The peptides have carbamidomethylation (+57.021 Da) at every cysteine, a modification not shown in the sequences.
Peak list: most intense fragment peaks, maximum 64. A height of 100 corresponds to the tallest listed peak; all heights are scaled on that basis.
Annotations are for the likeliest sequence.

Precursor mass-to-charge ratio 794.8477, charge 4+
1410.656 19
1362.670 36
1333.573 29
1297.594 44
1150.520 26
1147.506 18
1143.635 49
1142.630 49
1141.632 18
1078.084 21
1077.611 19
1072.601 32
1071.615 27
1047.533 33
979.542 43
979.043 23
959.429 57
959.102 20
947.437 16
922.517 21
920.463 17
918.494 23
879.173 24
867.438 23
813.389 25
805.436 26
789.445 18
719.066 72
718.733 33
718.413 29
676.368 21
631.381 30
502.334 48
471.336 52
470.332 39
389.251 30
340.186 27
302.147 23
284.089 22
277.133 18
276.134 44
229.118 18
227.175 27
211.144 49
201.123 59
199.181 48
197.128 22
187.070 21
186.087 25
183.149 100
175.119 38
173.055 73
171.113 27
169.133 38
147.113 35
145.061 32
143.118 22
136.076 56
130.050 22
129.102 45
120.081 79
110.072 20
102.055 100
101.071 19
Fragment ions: 102.055 Imm-E; 110.072 Imm-H; 120.081 Imm-F; 145.061 a2; 173.055 b2; 175.119 y1; 284.089 b3-H2O; 340.186 int EPI; 389.251 y3; 502.334 y4; 631.381 y5; 718.413 y6; 805.436 y7; 920.463 y8; 959.102 y24(3+); 959.429 y24(3+) M+1; 1150.520 y10; 1297.594 y11; 1410.656 y12
Proposed sequence: DGEPIENEEEDDEKHIFS(+27.99)DDSSELTIR
Match confidence: 40%
Other candidates: n/a

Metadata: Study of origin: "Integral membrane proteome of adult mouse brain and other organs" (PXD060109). The sample was prepared from Mus musculus. Sample details: genotype: wild type; material: forebrain; extract: integral membrane fraction (carbonate-extracted); time: adult. Protease used: trypsin.